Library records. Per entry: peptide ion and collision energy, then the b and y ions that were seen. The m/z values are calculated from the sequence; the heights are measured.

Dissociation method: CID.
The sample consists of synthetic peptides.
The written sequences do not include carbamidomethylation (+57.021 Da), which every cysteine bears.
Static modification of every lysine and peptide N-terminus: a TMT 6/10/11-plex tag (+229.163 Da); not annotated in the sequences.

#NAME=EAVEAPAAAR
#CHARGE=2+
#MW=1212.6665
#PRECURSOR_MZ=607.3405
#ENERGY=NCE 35
#mass/charge|RelativeIntensity|annotation
556.3202|999|y6
658.3609|889|b4
729.3980|759|b5
855.4683|649|y9
685.3628|370|y7
430.2499|330|b2
359.2128|310|b1
529.3184|310|b3
784.4312|310|y8
1039.5621|270|b9
968.5250|240|b8
485.2831|210|y5
897.4879|170|b7
175.1190|50|y1
826.4508|30|b6
317.1932|20|y3
388.2303|20|y4
246.1561|10|y2

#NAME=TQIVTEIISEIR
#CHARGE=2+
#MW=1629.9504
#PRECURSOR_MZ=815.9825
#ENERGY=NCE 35
#mass/charge|RelativeIntensity|annotation
901.5192|999|b6
1059.6045|979|y9
1014.6033|779|b7
572.3605|769|b3
671.4290|769|b4
960.5360|719|y8
730.4457|699|y6
288.2030|689|y2
459.2765|689|b2
1127.6874|629|b8
1300.7471|629|y11
1172.6885|569|y10
1343.7620|380|b10
772.4766|300|b5
331.2179|290|b1
859.4883|210|y7
617.3617|200|y5
504.2776|190|y4
1456.8461|180|b11
1214.7194|170|b9
417.2456|40|y3

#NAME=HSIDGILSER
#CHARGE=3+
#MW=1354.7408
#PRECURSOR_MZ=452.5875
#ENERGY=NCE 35
#mass/charge|RelativeIntensity|annotation
504.2776|999|y4
391.1936|989|y3
370.2004|599|b5++
426.7425|599|b6++
341.6897|569|b4++
789.4101|490|y7
483.2845|430|b7++
674.3832|260|y6
739.3936|240|b5
367.2291|170|b1
284.1762|130|b3++
304.1616|130|y2
852.4777|130|b6
526.8005|100|b8++
252.6425|90|y4++
567.3452|80|b3
617.3617|60|y5
175.1190|50|y1
227.6342|50|b2++
591.3218|50|b9++
682.3721|50|b4
395.2087|40|y7++
309.1845|20|y5++
337.6952|20|y6++
495.2667|20|y9++
184.1182|10|b1++